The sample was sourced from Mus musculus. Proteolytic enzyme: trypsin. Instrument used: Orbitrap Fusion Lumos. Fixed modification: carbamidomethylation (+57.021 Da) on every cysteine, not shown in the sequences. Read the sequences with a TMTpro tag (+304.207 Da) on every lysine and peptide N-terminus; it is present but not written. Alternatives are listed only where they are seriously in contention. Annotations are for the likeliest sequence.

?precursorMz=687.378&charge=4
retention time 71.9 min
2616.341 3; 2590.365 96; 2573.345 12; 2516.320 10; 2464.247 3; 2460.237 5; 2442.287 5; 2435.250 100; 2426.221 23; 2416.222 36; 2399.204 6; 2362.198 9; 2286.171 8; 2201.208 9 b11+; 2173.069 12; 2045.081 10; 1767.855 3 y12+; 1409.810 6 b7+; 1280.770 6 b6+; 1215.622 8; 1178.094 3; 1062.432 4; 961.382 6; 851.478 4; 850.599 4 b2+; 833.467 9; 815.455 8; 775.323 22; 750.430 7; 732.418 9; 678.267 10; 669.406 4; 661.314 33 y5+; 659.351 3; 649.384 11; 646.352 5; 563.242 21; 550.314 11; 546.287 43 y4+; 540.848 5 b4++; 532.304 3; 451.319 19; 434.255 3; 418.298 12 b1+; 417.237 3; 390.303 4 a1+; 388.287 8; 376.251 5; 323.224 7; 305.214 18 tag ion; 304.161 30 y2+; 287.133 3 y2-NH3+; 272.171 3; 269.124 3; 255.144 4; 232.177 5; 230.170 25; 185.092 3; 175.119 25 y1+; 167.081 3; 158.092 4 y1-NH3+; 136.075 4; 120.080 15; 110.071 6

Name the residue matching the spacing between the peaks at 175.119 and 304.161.
A gap of 129.042 fits glutamate (E), residue mass 129.043.

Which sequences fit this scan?
LKETAEEEKDDLEER
Assignment confidence: 99%
Could also be: none found

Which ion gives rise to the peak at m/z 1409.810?
m/z 1409.810 corresponds to b7+, i.e. the first 7 residues (LKETAEE), charge 1+.

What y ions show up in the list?
y1, y2, y4, y5 and y12.